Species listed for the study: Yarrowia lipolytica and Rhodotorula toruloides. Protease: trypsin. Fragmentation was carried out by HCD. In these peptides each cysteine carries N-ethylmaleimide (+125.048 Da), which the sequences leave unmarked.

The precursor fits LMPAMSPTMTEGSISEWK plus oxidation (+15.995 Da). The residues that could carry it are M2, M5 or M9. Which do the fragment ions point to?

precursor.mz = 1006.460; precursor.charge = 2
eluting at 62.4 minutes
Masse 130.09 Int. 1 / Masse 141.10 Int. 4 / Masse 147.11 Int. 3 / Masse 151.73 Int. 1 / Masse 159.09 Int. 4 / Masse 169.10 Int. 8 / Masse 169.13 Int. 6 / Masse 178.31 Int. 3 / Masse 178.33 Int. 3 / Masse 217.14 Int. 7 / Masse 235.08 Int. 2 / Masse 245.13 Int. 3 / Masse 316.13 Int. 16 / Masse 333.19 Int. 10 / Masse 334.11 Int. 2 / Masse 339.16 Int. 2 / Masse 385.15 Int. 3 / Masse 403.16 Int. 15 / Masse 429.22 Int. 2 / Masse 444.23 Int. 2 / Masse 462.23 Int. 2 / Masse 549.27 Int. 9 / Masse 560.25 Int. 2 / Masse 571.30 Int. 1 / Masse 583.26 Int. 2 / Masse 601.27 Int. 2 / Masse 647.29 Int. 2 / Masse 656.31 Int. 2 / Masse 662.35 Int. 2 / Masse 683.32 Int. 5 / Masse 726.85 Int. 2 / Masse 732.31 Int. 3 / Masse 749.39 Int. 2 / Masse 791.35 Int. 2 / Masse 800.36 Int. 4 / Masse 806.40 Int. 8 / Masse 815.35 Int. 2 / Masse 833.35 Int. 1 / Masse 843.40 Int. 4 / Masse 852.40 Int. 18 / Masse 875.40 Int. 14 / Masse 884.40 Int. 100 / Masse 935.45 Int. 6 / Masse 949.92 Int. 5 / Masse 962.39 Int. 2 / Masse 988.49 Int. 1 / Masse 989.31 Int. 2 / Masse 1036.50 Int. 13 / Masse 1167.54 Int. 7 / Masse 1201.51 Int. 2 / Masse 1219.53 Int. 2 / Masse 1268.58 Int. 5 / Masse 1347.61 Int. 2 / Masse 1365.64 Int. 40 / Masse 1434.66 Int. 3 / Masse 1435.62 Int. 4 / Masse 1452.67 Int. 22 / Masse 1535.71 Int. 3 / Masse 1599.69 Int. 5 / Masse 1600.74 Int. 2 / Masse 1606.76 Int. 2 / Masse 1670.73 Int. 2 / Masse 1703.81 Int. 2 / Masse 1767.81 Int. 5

ion(s): y16++ at 884.40, y14 at 1599.69 and y16 at 1767.81 | fits: M5 | does not fit: M2. The signal assigned to y10 at 1167.54, y12 at 1365.64 and y13 at 1452.67 is compatible with M5 and not with M9. site: M5 | peptide: LMPAM[Oxidation]SPTMTEGSISEWK.

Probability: 99%
Peak annotations:
- 884.40: y16++
- 1365.64: y12
- 1452.67: y13
- 852.40: y16-CH4SO++
- 316.13: internal PAM[Oxidation]
- 403.16: internal SEW
- 875.40: y16-H2O++
- 1036.50: y9
- 333.19: y2
- 549.27: y4
- 169.10: internal PA
- 806.40: y7
- 217.14: a2
- 1167.54: y10
- 935.45: y8
- 683.32: y12++
- 1767.81: y16
- 1599.69: y14
- 1268.58: y11
- 949.92: y17++
- 159.09: imm. W
- 800.36: y14++
- 141.10: internal PA-CO
- 245.13: b2
- 1535.71: y14-CH4SO
- 147.11: y1
- 1434.66: y13-H2O
- 647.29: b6
- 235.08: internal M[Oxidation]S
- 791.35: y14-H2O++
- 1670.73: y15
- 560.25: b5
- 444.23: y3-H2O
- 662.35: y5
- 601.27: internal PAM[Oxidation]SPT
- 749.39: y6
- 462.23: y3
- 130.09: y1-NH3